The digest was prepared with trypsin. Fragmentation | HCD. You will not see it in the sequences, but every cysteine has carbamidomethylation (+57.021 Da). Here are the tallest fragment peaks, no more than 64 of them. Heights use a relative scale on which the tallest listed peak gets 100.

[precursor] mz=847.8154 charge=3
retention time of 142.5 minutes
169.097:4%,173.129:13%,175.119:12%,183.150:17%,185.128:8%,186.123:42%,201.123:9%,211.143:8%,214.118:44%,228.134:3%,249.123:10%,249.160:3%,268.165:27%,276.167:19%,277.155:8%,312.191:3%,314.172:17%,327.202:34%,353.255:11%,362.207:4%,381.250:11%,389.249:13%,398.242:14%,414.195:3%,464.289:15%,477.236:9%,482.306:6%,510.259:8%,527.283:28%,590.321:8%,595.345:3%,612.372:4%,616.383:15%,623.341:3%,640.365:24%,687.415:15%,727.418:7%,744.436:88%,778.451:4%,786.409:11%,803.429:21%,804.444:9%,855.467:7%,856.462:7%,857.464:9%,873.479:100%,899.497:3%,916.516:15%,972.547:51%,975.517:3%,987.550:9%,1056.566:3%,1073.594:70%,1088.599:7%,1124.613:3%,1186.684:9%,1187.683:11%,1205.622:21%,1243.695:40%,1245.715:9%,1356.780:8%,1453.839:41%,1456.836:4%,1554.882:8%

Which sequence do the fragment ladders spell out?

The precursor is at m/z 847.8154, its charge is 3+, and its neutral mass is 2540.424 Da.

y series, C-terminal end first, starting from the mass of water plus a proton (19.018):
y1 175.119: +156.101 = R
y2 276.167: +101.048 = T
y3 389.249: +113.082 = L/I
y5 616.383: +227.134 = a gap (could be A + R, or L/I + N, or Q + V, in either order)
y6 687.415: +71.032 = A
y7 744.436: +57.021 = G
y8 873.479: +129.043 = E
y9 972.547: +99.068 = V
y10 1073.594: +101.047 = T
y11 1186.684: +113.090 = L/I
y12 1243.695: +57.011 = G
y13 1356.780: +113.085 = L/I
y14 1453.839: +97.059 = P
y15 1554.882: +101.043 = T
Last y ion to MH+: 986.55 = a stretch of undetermined residues

In the b series, reading runs from the N-terminus and begins at a proton (1.007):
b2 214.118: +213.111 = a gap (could be G + R, or N + V, in either order)
b3 327.202: +113.084 = L/I
b4 398.242: +71.040 = A
b5 527.283: +129.041 = E
b6 640.365: +113.082 = L/I
b7 803.429: +163.064 = Y
b8 916.516: +113.087 = L/I
b9 987.550: +71.034 = A
b10 1088.599: +101.049 = T

From these steps alone: <gap 213.111>LAELYLATPLGLTVEGA<gap 227.134>LTR. Any L could be I.

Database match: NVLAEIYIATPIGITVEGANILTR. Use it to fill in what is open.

The gap of 213.111 is NV, calculated 213.111.
The gap of 227.134 is NI, calculated 227.127.
Its calculated mass is 2540.421 Da, and the precursor gives 2540.424.

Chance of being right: 99%
Annotated peaks:
- int(TV-CO), 173.129
- y1, 175.119
- int(PI-CO), 183.150
- int(LA), 185.128
- a2, 186.123
- int(TV), 201.123
- int(PI), 211.143
- b2, 214.118
- int(NI), 228.134
- int(IY-CO), 249.160
- int(PIG), 268.165
- y2, 276.167
- int(IY), 277.155
- int(TPI), 312.191
- int(LAE), 314.172
- b3, 327.202
- int(PIGI), 381.250
- y3, 389.249
- b4, 398.242
- int(AEIY), 477.236
- b5-NH3, 510.259
- b5, 527.283
- a6, 612.372
- y5, 616.383
- b6-NH3, 623.341
- b6, 640.365
- y6, 687.415
- y14++, 727.418
- y7, 744.436
- b7-NH3, 786.409
- b7, 803.429
- y8-H2O, 855.467
- y8, 873.479
- b8, 916.516
- y9, 972.547
- b9, 987.550
- y10-NH3, 1056.566
- y10, 1073.594
- b10, 1088.599
- y11, 1186.684
- y11 13C, 1187.683
- y12, 1243.695
- y13, 1356.780
- y14, 1453.839
- y15, 1554.882